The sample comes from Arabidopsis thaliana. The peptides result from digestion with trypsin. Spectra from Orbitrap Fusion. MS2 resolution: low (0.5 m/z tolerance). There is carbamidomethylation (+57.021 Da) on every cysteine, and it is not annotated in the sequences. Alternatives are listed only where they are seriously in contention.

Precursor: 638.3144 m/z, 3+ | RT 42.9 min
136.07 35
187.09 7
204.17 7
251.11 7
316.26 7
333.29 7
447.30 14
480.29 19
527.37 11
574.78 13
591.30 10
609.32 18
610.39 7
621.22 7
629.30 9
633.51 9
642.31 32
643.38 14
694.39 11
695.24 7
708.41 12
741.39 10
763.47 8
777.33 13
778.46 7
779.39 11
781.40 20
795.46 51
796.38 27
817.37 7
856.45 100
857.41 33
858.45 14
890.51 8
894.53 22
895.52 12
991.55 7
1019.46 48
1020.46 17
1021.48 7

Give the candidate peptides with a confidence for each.
RQLEDVDYVSVEFEGK, 99%

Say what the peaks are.
136.07 immonium Y | 187.09 y2-NH3 | 204.17 y2 | 316.26 y3-NH3 | 333.29 y3 | 480.29 y4 | 527.37 b4 | 591.30 y5-H2O | 609.32 y5 | 610.39 y5+i | 642.31 b5 | 643.38 b5+i | 708.41 y6 | 741.39 b6 | 777.33 y7-H2O | 795.46 y7 | 796.38 y7+i | 856.45 b7 | 857.41 b7+i | 894.53 y8 | 895.52 y8+i | 991.55 a8 | 1019.46 b8 | 1020.46 b8+i

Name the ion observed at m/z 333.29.
m/z 333.29 is y3: the last 3 residues (EGK), charge 1+.

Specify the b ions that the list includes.
b4, b5, b6, b7 and b8.